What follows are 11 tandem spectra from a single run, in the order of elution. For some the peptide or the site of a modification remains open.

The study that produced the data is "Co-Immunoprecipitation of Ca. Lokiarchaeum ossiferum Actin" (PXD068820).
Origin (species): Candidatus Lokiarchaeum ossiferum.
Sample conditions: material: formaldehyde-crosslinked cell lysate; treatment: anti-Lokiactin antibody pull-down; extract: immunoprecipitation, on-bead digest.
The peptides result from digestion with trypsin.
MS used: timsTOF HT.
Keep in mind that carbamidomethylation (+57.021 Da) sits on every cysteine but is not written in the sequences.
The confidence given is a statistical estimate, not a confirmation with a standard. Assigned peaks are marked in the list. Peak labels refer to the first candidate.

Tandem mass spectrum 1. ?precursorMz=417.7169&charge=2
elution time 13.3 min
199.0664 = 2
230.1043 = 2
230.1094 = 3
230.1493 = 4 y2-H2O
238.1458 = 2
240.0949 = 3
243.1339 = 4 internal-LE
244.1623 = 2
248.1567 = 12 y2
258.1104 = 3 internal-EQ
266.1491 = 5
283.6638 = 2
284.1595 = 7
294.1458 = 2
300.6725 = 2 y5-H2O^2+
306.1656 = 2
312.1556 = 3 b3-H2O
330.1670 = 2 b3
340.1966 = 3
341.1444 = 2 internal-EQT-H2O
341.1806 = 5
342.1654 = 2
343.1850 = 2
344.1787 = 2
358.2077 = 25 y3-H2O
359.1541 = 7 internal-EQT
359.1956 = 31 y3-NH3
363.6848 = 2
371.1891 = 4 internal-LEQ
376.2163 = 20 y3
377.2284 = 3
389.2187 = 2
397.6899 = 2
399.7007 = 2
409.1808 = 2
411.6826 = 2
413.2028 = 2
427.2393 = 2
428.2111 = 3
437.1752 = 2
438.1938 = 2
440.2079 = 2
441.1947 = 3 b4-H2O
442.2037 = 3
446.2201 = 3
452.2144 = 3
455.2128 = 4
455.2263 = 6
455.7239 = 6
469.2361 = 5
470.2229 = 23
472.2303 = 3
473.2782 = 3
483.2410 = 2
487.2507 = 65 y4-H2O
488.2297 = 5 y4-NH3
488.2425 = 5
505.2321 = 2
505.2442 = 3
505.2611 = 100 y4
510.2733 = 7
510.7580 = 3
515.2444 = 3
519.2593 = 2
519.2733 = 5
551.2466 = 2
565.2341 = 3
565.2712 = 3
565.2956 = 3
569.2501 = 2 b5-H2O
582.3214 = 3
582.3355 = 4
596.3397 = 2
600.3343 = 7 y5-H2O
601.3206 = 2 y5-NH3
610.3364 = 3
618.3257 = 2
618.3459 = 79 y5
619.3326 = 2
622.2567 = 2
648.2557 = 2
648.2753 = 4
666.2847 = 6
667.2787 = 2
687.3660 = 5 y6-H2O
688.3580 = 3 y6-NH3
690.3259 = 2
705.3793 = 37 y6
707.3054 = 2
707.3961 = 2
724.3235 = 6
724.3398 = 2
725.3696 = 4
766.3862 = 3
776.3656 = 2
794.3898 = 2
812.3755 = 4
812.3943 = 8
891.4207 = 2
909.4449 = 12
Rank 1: ESLEQTK, probability 95%

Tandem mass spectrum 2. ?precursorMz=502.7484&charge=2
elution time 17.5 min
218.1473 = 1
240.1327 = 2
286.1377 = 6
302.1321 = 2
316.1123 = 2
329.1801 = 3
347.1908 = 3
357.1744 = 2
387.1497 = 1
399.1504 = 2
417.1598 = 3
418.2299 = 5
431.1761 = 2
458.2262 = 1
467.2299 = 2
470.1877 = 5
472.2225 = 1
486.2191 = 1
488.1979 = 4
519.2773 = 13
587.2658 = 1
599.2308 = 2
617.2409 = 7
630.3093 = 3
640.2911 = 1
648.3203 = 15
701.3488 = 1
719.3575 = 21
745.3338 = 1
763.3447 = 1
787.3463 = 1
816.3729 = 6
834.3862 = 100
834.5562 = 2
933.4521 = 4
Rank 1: unassigned

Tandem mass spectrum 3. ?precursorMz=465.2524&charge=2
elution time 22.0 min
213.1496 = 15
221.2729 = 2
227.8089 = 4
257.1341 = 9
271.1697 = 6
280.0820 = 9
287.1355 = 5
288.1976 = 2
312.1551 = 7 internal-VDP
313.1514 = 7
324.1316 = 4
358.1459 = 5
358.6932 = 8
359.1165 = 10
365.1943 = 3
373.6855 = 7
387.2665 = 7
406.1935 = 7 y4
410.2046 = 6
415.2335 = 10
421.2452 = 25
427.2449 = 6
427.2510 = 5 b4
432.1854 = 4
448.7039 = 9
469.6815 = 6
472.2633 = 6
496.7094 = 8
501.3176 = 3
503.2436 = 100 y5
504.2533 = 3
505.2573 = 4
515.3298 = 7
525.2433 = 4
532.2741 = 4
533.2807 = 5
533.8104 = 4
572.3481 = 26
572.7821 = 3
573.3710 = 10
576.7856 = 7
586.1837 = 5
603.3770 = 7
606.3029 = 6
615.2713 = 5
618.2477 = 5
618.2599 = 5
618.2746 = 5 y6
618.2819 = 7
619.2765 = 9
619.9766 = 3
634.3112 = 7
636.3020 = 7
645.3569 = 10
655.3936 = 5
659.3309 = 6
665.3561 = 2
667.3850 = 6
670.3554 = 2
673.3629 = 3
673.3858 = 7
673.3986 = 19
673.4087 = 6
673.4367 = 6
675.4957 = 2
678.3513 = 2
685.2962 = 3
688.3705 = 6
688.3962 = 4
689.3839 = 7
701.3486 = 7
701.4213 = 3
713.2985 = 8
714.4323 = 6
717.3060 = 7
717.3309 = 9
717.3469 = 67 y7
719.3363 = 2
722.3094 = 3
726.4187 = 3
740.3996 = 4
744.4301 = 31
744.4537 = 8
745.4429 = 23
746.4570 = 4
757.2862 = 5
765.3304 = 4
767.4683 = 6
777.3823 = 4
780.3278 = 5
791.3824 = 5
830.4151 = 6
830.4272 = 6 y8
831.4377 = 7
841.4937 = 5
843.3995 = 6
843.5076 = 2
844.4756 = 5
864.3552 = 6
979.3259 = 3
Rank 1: VIVDPSGDK, probability 80%; something else, probability 20%

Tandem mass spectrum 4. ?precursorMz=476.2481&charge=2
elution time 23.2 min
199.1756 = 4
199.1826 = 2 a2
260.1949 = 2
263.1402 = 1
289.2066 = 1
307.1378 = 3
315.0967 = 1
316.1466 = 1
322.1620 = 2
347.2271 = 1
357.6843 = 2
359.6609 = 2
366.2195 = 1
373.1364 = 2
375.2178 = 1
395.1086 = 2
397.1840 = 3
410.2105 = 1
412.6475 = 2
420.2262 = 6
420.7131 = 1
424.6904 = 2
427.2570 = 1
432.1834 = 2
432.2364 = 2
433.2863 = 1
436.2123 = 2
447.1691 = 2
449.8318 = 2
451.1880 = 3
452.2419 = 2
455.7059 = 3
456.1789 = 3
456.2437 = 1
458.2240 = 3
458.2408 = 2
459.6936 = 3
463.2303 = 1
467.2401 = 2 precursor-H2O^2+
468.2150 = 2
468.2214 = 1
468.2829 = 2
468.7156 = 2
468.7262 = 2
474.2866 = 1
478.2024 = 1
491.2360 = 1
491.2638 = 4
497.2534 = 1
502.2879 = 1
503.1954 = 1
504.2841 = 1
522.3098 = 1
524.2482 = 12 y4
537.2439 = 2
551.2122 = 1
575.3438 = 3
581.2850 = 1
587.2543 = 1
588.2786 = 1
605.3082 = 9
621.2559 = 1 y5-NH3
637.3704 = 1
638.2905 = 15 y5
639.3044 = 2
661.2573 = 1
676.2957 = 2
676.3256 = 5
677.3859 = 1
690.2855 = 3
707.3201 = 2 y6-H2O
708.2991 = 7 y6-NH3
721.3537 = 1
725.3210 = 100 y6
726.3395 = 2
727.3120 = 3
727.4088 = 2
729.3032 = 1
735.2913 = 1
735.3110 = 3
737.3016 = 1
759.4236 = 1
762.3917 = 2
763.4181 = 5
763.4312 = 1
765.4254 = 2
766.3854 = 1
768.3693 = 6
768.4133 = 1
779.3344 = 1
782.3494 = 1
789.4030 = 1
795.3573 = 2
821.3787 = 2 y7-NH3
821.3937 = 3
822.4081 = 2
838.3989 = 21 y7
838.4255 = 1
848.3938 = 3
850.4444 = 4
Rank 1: LLSNGEYR, probability 85%; something else, probability 15%

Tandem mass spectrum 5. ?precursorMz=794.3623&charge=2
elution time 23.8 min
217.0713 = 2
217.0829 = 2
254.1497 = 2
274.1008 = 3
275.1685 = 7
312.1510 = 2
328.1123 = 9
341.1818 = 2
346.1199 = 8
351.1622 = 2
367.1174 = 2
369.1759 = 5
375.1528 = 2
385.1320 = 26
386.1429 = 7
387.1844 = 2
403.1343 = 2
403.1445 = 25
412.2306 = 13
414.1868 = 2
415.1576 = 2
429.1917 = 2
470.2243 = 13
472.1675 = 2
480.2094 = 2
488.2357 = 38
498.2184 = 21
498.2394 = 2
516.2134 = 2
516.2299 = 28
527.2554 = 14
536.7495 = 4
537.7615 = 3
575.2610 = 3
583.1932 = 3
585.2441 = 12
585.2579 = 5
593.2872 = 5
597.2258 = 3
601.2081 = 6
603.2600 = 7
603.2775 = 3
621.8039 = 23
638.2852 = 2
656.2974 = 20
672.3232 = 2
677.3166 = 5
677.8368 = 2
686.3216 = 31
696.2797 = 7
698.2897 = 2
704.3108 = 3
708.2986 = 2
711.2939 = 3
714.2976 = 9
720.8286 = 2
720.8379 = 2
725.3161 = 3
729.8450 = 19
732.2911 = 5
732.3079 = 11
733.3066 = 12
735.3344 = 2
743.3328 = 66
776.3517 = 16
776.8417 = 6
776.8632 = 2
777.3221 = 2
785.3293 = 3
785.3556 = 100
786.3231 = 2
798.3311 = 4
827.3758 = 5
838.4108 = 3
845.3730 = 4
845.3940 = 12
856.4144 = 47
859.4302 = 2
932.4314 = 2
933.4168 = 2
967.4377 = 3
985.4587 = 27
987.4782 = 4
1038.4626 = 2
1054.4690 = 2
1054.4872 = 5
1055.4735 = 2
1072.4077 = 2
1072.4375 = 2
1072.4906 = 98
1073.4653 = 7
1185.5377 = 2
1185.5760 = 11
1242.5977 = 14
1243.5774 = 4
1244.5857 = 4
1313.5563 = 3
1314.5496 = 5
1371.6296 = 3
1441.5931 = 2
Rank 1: not identified

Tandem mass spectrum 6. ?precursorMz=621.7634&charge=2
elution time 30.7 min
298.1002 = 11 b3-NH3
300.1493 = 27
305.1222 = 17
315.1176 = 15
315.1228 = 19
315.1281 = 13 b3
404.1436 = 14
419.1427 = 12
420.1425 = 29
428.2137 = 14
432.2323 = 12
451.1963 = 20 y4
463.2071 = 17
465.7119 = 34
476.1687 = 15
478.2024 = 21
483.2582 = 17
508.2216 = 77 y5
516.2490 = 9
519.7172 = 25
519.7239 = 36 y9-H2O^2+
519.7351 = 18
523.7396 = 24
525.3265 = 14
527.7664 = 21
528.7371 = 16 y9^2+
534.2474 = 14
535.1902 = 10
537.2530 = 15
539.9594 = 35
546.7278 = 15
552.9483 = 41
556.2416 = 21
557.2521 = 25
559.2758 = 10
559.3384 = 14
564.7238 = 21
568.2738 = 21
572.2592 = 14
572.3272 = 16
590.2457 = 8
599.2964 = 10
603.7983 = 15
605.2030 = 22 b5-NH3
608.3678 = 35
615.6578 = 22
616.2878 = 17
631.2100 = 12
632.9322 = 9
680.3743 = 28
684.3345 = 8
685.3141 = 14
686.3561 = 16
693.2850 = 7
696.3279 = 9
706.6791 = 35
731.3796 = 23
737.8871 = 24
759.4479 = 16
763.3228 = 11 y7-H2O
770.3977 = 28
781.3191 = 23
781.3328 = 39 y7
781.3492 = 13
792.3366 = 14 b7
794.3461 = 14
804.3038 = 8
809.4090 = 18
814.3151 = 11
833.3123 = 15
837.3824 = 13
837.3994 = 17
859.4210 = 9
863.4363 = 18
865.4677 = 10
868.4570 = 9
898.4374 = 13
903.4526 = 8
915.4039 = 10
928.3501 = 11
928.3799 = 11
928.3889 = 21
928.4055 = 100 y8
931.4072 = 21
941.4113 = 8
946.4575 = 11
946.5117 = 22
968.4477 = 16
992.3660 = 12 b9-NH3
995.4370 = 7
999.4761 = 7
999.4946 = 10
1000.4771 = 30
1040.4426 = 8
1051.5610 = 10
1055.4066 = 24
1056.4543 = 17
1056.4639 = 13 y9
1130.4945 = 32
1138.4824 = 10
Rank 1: DAQFCIGCGSK, probability 80%; something else, probability 20%

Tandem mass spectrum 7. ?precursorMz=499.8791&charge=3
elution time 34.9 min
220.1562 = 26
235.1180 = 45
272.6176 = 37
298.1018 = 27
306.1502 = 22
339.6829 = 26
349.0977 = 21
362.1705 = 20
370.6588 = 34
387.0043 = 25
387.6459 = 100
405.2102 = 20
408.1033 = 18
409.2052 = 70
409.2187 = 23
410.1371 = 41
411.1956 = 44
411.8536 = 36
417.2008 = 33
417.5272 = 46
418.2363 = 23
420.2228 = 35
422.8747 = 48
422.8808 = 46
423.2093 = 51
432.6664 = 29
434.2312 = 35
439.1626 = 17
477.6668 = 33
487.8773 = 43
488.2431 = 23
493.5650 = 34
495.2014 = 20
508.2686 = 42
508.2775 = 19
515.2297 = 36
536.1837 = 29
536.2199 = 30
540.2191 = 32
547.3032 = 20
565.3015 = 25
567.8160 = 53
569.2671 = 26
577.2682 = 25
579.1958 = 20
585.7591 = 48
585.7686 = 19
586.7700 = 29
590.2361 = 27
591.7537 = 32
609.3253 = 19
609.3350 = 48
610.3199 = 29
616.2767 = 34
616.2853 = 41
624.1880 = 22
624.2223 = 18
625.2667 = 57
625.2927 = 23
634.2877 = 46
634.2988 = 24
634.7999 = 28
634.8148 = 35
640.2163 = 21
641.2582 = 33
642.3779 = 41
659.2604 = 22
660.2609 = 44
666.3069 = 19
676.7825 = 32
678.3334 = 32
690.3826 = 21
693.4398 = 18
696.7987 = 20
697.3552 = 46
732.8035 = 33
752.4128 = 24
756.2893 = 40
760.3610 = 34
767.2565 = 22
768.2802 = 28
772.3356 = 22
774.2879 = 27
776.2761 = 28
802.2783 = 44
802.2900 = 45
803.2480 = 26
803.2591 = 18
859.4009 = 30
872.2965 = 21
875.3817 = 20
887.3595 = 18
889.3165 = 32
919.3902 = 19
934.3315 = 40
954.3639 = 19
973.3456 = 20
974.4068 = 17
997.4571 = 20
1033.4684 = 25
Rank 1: not identified

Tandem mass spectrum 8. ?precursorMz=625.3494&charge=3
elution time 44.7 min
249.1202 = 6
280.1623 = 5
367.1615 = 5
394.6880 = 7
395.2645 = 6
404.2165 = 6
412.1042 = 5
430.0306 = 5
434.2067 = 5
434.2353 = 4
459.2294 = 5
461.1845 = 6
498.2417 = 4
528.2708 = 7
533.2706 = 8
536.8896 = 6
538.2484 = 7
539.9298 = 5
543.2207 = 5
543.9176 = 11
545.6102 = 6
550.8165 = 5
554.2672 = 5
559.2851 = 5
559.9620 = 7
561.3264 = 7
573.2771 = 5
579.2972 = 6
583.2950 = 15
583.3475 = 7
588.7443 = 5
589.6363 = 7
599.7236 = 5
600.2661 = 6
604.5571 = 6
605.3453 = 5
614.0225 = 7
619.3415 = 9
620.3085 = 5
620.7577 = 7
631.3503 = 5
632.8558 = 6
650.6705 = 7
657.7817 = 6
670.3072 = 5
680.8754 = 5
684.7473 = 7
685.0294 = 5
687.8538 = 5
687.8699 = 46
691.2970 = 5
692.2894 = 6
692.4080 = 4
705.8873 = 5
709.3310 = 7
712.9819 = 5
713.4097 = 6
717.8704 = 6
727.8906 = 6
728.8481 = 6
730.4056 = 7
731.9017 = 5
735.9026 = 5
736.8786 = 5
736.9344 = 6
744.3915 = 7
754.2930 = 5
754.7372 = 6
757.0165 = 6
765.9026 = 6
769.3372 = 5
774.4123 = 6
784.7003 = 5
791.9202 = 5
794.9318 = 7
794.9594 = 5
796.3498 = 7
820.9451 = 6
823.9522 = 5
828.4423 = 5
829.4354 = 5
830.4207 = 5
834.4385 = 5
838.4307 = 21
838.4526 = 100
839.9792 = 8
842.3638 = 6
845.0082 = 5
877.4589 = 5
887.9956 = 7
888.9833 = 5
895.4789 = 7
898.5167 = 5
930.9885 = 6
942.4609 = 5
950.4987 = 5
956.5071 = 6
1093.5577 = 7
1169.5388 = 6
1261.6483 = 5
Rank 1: none found

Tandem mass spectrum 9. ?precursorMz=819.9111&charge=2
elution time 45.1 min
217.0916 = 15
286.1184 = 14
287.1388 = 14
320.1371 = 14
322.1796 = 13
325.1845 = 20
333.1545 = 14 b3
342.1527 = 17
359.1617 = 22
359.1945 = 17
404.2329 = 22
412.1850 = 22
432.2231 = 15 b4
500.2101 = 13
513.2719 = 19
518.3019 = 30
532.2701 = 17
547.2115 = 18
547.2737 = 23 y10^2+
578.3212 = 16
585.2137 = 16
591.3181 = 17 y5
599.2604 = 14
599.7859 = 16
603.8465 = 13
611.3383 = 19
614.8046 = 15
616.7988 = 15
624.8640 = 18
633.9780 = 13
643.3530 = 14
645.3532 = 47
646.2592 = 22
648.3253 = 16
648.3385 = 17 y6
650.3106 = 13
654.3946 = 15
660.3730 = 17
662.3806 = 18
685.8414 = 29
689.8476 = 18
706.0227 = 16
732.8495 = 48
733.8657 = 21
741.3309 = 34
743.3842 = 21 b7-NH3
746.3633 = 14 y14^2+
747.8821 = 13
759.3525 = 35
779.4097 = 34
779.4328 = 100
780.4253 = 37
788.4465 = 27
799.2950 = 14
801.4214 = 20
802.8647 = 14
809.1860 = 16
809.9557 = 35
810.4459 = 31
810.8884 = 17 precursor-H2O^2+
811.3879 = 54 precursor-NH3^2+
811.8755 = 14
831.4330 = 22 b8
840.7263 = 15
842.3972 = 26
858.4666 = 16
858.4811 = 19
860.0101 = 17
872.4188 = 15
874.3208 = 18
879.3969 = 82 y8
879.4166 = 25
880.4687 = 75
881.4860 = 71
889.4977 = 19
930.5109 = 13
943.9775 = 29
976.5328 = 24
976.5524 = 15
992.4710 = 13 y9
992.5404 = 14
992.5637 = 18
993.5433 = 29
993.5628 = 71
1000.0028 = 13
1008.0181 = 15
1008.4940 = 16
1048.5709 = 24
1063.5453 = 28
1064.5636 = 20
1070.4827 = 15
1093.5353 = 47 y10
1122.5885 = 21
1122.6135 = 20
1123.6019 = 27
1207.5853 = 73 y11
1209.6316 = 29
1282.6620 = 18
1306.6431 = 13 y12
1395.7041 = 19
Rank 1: FANVNTIACGPFAEK, probability 85%; something else, probability 15%

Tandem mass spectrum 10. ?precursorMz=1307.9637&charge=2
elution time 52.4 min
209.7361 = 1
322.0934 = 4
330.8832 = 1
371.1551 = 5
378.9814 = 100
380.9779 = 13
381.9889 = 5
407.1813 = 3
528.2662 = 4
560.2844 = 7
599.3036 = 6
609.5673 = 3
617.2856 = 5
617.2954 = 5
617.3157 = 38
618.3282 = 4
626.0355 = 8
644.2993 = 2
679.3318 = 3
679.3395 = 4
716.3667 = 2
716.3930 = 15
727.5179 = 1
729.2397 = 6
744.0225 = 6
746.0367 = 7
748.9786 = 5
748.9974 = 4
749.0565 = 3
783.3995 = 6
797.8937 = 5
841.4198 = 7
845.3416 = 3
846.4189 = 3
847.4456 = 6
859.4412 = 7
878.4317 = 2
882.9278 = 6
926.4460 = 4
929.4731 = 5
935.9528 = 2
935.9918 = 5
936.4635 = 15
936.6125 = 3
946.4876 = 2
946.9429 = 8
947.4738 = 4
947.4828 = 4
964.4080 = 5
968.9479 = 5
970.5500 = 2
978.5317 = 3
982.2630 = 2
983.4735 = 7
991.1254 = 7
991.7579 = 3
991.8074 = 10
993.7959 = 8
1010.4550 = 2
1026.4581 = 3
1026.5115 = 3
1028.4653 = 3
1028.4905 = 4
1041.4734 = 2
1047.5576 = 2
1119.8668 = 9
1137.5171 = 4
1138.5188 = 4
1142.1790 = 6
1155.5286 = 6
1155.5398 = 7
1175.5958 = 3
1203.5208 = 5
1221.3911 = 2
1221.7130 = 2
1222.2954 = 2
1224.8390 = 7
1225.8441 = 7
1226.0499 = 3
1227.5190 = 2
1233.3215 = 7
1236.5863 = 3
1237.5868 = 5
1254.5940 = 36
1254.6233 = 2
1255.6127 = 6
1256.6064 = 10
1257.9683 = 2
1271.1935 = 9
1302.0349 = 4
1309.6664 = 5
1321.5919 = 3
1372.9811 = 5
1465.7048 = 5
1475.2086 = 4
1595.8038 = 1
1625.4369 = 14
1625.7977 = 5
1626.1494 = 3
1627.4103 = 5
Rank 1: unknown

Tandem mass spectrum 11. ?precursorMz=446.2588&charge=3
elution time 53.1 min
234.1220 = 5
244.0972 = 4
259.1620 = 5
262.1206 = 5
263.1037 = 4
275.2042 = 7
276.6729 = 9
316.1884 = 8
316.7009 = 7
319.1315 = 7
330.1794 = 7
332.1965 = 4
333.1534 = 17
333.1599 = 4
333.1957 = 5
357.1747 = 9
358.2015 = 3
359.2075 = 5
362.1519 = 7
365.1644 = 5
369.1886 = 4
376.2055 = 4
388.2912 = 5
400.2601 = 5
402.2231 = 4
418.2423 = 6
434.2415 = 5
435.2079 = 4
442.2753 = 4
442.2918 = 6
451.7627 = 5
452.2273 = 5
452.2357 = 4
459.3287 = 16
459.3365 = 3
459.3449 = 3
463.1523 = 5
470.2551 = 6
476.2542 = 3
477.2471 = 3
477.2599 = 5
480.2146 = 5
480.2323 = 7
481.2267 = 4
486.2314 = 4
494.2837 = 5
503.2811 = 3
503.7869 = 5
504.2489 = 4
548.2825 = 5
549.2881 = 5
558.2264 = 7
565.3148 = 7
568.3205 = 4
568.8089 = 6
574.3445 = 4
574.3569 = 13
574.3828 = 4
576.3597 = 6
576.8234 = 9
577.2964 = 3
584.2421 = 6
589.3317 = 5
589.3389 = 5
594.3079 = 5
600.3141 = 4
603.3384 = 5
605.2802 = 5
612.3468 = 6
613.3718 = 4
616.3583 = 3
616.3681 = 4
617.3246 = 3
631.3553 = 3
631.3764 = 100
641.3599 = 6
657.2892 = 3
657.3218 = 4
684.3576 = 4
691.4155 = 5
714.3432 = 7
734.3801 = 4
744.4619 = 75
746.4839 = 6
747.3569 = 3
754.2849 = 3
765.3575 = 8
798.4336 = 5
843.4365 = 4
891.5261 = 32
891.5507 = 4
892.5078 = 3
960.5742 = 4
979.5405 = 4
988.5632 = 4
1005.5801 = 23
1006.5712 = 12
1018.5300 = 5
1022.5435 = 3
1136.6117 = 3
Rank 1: no reliable match